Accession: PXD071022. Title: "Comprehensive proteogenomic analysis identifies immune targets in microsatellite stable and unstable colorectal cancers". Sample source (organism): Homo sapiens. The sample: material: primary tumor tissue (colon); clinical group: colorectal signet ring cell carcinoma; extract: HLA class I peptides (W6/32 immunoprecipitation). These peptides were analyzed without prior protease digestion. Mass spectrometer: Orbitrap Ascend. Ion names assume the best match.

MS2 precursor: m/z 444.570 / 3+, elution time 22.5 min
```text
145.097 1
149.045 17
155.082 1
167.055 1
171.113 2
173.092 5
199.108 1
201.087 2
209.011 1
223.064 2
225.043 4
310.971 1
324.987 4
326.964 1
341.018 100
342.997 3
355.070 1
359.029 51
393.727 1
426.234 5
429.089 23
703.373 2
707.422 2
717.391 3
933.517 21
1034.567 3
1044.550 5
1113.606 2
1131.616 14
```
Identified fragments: 707.422 (y5), 933.517 (y7 +PE), 1034.567 (y8 +T), 1131.616 (y9 +P), 201.087 (b2 +AE), 1113.606 (y9-H2O), 173.092 (a2)
Candidate: AEPTPEKEKRF
Estimated confidence: probable, 90%
Molecular formula: C59H94N16O19 | Calculated mass: 1330.6881 Da | Bonds covered: 4 of 10 | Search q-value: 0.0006 | Protein match: Eukaryotic translation initiation factor 2-alpha kinase 1 (EIF2AK1, Q9BQI3) | Residues: 282-292 | Protein's organism: Homo sapiens | Measured neutral mass: 1330.688 Da | Stretches of unproven order: A1-E2, P5-E6, K7-F11